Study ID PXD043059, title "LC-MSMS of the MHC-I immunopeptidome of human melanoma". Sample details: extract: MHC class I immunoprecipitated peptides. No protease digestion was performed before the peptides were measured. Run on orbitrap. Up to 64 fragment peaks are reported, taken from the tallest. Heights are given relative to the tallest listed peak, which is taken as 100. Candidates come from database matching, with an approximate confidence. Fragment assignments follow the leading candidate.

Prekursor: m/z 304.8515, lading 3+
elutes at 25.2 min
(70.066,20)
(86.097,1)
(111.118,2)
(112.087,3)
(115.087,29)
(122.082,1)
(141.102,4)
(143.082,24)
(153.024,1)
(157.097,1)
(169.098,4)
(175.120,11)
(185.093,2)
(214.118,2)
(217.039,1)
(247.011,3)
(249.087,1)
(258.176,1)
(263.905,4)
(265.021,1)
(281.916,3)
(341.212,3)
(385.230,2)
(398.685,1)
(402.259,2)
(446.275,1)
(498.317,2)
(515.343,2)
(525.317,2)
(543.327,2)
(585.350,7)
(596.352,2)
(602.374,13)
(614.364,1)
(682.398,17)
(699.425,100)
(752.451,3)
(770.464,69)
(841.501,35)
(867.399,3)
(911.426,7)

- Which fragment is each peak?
  * 699.425 = y_6
* 770.464 = y_7
* 841.501 = y_8
* 115.087 = a_2
* 143.082 = b_2
* 70.066 = immonium P
* 682.398 = y_6-NH3
* 602.374 = y_5
* 175.120 = y_1
* 585.350 = y_5-NH3
* 141.102 = int. AP-CO
* 169.098 = int. AP
* 752.451 = y_7-H2O
* 341.212 = y_6-H2O++
* 112.087 = immonium R-NH3
* 498.317 = y_4-NH3
* 185.093 = int. PS
* 402.259 = y_3
* 385.230 = y_3-NH3
* 525.317 = int. PSLAR
* 515.343 = y_4
* 214.118 = b_3
* 157.097 = int. PS-CO
* 258.176 = y_4++
* 86.097 = immonium L/I

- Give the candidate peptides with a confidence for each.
  AAAPSLARR
Reliability: 0.99

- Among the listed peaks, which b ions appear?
  b2 and b3.